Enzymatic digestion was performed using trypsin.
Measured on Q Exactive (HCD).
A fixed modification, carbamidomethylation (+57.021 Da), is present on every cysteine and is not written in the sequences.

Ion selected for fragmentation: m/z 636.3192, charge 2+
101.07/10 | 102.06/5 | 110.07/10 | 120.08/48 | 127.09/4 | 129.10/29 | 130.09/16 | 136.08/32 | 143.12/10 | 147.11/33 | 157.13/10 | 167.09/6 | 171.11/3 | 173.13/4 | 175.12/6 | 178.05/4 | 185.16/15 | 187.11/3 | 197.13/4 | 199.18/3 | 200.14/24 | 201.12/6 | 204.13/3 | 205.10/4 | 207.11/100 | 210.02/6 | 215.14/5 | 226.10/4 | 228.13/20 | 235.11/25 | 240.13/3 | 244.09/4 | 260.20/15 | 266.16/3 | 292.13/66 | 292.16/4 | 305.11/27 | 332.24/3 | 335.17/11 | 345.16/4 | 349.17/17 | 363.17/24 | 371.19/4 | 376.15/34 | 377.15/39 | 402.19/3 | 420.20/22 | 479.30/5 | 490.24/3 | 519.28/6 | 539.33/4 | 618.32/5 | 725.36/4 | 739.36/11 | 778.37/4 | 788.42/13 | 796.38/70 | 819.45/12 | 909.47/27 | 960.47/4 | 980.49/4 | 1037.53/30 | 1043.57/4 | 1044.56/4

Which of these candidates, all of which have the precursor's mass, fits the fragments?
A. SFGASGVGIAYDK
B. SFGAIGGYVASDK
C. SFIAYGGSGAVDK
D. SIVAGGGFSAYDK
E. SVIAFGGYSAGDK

B, sequence SFGAIGGYVASDK. A count of matched b and y ions gives 8 for A, 12 for B, 4 for C, 2 for D and 2 for E.

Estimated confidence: near certain
Peak identities:
147.11 → y1
349.17 → y3
420.20 → y4
519.28 → y5
739.36 → y7
796.38 → y8
909.47 → y9
980.49 → y10
1037.53 → y11
235.11 → b2
292.13 → b3
363.17 → b4
129.10 → y1-18
130.09 → y1-17
402.19 → y4-18
778.37 → y8-18
345.16 → b4-18
207.11 → a2
335.17 → a4
143.12 → int(IG-28)
171.11 → int(IG)
205.10 → int(FG)
228.13 → int(IGG)
120.08 → immonium F
136.08 → immonium Y